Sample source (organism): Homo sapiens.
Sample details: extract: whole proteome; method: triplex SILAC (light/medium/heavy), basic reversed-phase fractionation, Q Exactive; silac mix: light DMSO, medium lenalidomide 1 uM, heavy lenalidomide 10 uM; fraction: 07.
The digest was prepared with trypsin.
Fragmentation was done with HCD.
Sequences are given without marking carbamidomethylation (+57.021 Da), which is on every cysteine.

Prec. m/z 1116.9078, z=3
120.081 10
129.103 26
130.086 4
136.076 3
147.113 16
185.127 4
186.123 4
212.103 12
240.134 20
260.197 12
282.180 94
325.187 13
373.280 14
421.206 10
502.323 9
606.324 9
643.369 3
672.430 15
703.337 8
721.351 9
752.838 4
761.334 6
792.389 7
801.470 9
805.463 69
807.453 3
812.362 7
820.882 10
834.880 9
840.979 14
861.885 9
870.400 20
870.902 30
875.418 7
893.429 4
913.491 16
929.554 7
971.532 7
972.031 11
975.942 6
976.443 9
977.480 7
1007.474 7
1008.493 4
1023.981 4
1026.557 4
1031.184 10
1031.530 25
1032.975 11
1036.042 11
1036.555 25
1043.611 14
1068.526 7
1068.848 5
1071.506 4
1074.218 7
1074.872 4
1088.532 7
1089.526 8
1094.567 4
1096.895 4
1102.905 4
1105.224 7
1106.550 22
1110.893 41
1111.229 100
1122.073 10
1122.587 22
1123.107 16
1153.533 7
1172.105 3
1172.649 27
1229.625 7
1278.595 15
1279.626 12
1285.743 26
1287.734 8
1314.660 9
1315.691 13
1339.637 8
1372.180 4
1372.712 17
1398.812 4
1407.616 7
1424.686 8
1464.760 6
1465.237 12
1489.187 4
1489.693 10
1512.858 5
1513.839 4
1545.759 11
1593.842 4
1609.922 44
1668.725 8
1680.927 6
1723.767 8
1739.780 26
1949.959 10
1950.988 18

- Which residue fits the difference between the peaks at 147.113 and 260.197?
  The residue matching the gap of 113.084 is leucine or isoleucine (L/I), residue mass 113.084.

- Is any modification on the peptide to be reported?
  No, none to report.

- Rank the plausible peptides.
  EKYGKDATNVGDEGGFAPNILENKEGLELLK (confidence 0.99)

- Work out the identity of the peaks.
  120.081 (immonium F), 129.103 (y1-H2O+), 130.086 (y1-NH3+), 136.076 (immonium Y), 147.113 (y1+), 186.123 (internal GK), 212.103 (internal PN), 240.134 (b2-H2O+), 260.197 (y2+), 325.187 (internal PNI), 373.280 (y3+), 421.206 (b3+), 502.323 (y4+), 606.324 (b5+), 643.369 (y11++), 672.430 (y6+), 703.337 (b6-H2O+), 721.351 (b6+), 752.838 (b15-NH3++), 761.334 (b15++), 792.389 (b7+), 801.470 (y7+), 805.463 (y14++), 834.880 (b16++), 840.979 (y15++), 861.885 (b17-NH3++), 870.400 (b17++), 870.902 (b17++ 13C), 875.418 (b8-H2O+), 893.429 (b8+), 929.554 (y8+), 971.532 (y18++), 972.031 (y18++ 13C), 975.942 (b19++), 976.443 (b19++ 13C), 1007.474 (b9+), 1023.981 (b20-NH3++), 1031.184 (y29+++), 1036.042 (y19++), 1043.611 (y9+), 1088.532 (b10-H2O+), 1089.526 (b10-NH3+), 1106.550 (b10+), 1110.893 (parent-H2O+++), 1111.229 (parent-NH3+++), 1122.073 (y21++), 1153.533 (b22++), 1172.649 (y10+), 1278.595 (b12+), 1285.743 (y11+), 1314.660 (y25++), 1372.180 (y26++), 1398.812 (y12+), 1407.616 (b13+), 1464.760 (y28++), 1512.858 (y13+), 1609.922 (y14+), 1668.725 (b16+), 1680.927 (y15+), 1739.780 (b17+)